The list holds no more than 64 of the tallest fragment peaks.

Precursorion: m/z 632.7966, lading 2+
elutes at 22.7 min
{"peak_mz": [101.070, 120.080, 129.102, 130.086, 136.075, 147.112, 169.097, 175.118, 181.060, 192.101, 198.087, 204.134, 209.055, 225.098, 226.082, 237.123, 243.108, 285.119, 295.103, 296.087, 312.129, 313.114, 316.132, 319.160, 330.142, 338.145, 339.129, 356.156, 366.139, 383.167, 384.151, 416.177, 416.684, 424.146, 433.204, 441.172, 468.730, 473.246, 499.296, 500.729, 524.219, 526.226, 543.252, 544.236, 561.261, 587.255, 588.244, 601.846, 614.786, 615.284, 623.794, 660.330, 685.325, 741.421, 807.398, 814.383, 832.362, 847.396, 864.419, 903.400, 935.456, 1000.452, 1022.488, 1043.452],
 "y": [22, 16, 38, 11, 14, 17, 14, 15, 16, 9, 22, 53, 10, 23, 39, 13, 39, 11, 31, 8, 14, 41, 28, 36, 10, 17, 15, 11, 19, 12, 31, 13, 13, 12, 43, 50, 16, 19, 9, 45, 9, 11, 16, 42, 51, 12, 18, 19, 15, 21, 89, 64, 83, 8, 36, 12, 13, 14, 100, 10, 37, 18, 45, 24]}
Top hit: QNSAGFVQNN(+0.98)GK
Chance of being right: 99%
Mods: deamidation on N10; Elemental formula: C52H81N17O20; Calculated mass: 1263.5844 Da; Order not fixed by the main ion series: Q1-N2
Peak assignments: 101.070 [a1]; 120.080 [imm. F]; 129.102 [y1-H2O]; 130.086 [y1-NH3]; 147.112 [y1]; 204.134 [y2]; 225.098 [b2-H2O]; 226.082 [b2-NH3]; 243.108 [b2]; 312.129 [b3-H2O]; 313.114 [b3-NH3]; 319.160 [y3]; 330.142 [b3]; 383.167 [b4-H2O]; 384.151 [b4-NH3]; 416.177 [y4-NH3]; 433.204 [y4]; 441.172 [b5-NH3]; 544.236 [y5-NH3]; 561.261 [y5]; 587.255 [b6-H2O]; 588.244 [b6-NH3]; 623.794 [precursor-H2O^2]; 660.330 [y6]; 807.398 [y7]; 814.383 [b8-H2O]; 847.396 [y8-NH3]; 864.419 [y8]; 935.456 [y9]; 1022.488 [y10]; 1043.452 [b10-H2O]

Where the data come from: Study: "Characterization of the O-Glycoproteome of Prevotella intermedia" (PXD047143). Biological source: Prevotella intermedia ATCC 25611 = DSM 20706. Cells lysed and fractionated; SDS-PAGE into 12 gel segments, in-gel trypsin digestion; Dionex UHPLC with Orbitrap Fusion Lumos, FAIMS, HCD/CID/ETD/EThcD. Sample details: strain: ATCC 25611. Proteins were proteolysed with trypsin. The mass spectrometer used for acquisition was Orbitrap Fusion Lumos.